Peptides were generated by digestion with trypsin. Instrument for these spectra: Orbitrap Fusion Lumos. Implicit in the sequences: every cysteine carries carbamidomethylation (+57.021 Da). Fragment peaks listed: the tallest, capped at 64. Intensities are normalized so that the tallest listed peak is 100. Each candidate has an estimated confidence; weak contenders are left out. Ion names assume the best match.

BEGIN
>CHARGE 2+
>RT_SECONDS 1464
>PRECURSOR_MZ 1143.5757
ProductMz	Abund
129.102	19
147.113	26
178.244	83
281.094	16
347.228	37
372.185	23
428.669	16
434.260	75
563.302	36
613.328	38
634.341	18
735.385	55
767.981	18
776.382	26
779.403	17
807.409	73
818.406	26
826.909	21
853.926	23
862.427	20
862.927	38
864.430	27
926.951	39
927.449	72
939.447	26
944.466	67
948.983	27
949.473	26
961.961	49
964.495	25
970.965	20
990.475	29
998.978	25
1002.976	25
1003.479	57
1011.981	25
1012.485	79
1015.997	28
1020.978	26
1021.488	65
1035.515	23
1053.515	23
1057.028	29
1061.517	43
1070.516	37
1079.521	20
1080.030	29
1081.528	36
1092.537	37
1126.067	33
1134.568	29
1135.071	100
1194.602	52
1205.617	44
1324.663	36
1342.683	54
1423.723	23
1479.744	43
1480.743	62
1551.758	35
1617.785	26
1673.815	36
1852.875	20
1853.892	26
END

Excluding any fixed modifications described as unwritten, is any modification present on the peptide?
Nope.

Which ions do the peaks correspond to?
  129.102 y1-H2O
  147.113 y1
  347.228 y3
  372.185 b3
  434.260 y4
  563.302 y5
  613.328 b5
  634.341 y6
  735.385 y7
  776.382 b13++
  807.409 b7
  818.406 b14-NH3++
  826.909 b14++
  862.427 b15++
  862.927 b15++ 13C
  864.430 y8
  926.951 b16++
  927.449 b8-NH3
  944.466 b8
  948.983 y17-H2O++
  949.473 y17-NH3++
  961.961 b17-NH3++
  1011.981 b18-H2O++
  1012.485 b18-NH3++
  1020.978 b18++
  1061.517 b19-H2O++
  1070.516 b19++
  1079.521 y19++
  1080.030 y19++ 13C
  1081.528 b9
  1092.537 y10
  1134.568 parent-H2O++
  1135.071 parent-NH3++
  1194.602 b10
  1205.617 y11
  1324.663 y12-H2O
  1342.683 y12
  1479.744 y13
  1480.743 y13 13C
  1551.758 b13
  1673.815 y15
  1852.875 b16
  1853.892 b16 13C

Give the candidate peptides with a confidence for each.
KQDQIGHHHIEVETAESTVK
Estimated confidence: 99%
Close rivals: none